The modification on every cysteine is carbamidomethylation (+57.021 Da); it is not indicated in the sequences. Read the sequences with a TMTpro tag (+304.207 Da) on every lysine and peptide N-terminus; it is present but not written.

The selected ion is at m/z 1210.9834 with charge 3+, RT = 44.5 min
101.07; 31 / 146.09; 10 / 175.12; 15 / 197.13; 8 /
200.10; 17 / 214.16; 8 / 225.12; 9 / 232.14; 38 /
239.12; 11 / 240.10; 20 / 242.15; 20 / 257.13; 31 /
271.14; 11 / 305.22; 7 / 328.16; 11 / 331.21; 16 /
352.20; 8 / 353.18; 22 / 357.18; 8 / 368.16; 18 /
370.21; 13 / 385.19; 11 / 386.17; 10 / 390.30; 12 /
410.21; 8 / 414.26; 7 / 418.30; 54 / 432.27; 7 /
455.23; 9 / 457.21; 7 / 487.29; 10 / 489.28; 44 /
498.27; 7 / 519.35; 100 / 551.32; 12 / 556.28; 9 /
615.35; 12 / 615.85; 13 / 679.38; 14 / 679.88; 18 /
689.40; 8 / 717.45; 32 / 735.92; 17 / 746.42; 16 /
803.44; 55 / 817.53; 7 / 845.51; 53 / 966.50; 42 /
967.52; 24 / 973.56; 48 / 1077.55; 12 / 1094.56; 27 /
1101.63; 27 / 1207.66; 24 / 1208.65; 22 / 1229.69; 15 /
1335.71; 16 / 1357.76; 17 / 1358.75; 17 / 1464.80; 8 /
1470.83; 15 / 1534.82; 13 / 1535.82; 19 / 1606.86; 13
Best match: ITPTQQQQQIQLDAQAAQQLQYGGTVGTVGR
How sure: 0.99
Modified residues: only the fixed ones
Elemental formula: C149[13C]7H257N45[15N]2O52
Calculated monoisotopic mass: 3629.9086 Da
Precursor mass error: +5.4 ppm
Backbone bonds with an ion: 22 of 30
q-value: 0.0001
Protein: Toll-interacting protein (Tollip, Q9QZ06)
Location: 24-54
Protein's organism: Mus musculus
Fragment ions: imm. Q (101.07) | y1 (175.12) | int AQ (200.10) | int QI-CO (214.16) | y2 (232.14) | int QI (242.15) | int QQ (257.13) | int AQA (271.14) | cleaved tag (305.22) | int AQQ (328.16) | y3 (331.21) | int QLD (357.18) | int QQI (370.21) | int QQQ (385.19) | int DAQA (386.17) | a1 (390.30) | b1 (418.30) | y4 (432.27) | int PTQQ (455.23) | y5 (489.28) | int QQQI (498.27) | b2 (519.35) | y7 (689.40) | b4 (717.45) | y8 (746.42) | y9 (803.44) | b5 (845.51) | y10 (966.50) | b6 (973.56) | y11-NH3 (1077.55) | y11 (1094.56) | b7 (1101.63) | y12 (1207.66) | b8 (1229.69) | y13 (1335.71) | b9 (1357.76) | b9+i (1358.75) | b10 (1470.83) | y15 (1534.82) | y15+i (1535.82)

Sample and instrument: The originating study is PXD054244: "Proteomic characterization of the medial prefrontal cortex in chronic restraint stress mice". Origin (species): Mus musculus. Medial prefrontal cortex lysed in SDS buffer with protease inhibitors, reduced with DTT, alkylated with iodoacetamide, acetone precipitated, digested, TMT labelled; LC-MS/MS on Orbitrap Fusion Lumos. Sample details: material: medial prefrontal cortex. Digestion of the proteins employed trypsin. For these measurements the instrument was Orbitrap Fusion Lumos.